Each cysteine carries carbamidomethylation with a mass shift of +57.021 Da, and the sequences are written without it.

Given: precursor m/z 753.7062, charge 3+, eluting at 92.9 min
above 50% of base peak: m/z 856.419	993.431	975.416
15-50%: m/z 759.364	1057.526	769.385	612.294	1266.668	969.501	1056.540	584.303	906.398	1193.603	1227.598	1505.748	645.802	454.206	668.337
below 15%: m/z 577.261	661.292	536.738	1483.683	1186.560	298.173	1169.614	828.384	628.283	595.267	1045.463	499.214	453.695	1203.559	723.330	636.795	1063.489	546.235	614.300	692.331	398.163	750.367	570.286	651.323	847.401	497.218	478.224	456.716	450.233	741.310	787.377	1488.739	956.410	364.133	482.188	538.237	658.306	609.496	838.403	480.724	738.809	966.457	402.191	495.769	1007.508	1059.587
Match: TPDANIFM(ox)SPISISTAFAMTK, low; else PSEANIFM(ox)SPISISTAFAMTK, low
Peak identities (top candidate):
856.42  y8
993.43  b9
975.42  b9-H2O
759.36  b7
769.39  y7
612.29  b6
1266.67  y12
969.50  y9
1056.54  y10
584.30  a6
906.40  b8
668.34  y6
298.17  int. SPI
1169.61  y11
595.27  b6-NH3
499.21  b5
1203.56  b11
398.16  int. PDAN
450.23  y4
482.19  b5-NH3
838.40  y8-H2O

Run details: Enzyme used for proteolysis: trypsin. These spectra were measured on timsTOF Pro.